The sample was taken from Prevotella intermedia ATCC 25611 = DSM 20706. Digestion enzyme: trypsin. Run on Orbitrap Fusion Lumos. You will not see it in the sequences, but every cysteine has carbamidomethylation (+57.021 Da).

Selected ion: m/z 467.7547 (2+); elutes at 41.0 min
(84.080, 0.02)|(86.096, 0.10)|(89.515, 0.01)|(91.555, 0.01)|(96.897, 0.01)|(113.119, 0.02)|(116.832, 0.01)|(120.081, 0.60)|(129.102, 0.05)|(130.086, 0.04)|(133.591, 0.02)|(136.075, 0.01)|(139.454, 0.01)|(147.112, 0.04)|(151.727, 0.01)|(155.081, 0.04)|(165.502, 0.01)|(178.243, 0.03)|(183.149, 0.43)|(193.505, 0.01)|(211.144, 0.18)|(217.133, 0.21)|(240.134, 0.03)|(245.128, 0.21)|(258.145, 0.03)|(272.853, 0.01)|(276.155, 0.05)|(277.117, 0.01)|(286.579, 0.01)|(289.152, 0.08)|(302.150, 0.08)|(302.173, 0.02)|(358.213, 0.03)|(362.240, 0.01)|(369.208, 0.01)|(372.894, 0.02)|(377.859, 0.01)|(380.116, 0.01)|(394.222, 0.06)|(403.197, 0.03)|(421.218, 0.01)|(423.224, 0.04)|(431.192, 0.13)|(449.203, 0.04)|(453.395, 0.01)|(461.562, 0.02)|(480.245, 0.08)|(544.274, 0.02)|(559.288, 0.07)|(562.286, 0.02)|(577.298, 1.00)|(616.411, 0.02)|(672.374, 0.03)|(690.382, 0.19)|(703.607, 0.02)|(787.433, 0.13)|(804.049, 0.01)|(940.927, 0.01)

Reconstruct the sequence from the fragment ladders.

The 2+ precursor at m/z 467.7547 corresponds to a neutral mass of 933.495 Da.

y series from the C-terminal end, starting value H2O + H+ (19.018):
y1 147.112: +128.094 = K
y2 276.155: +129.043 = E
y3 423.224: +147.069 = F
y4 480.245: +57.021 = G
y5 577.298: +97.053 = P
y6 690.382: +113.084 = L/I
y7 787.433: +97.051 = P
Difference between MH+ and the last y ion: 147.07 = F

Reading the b ions from the N-terminus, with a proton (1.007) as the start:
b2 245.128: +244.121 = possibly F + P, or L/I + M
b3 358.213: +113.085 = L/I

This spectrum was matched to FPLPGFEK, which has a computed mass of 933.496 Da. Telling L from I takes more than these masses.

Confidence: 0.99
Peak annotations:
- immonium K-NH3, 84.08
- immonium L/I, 86.10
- immonium F, 120.08
- y1-H2O+, 129.10
- y1-NH3+, 130.09
- y1+, 147.11
- PG internal, 155.08
- PL-CO internal, 183.15
- PL internal, 211.14
- a2+, 217.13
- b2+, 245.13
- y2-H2O+, 258.15
- y2+, 276.16
- FE internal, 277.12
- y5++, 289.15
- PGF internal, 302.15
- b3+, 358.21
- y7++, 394.22
- y3+, 423.22
- PGFE internal, 431.19
- y4+, 480.25
- y5-H2O+, 559.29
- y5+, 577.30
- y6-H2O+, 672.37
- y6+, 690.38
- y7+, 787.43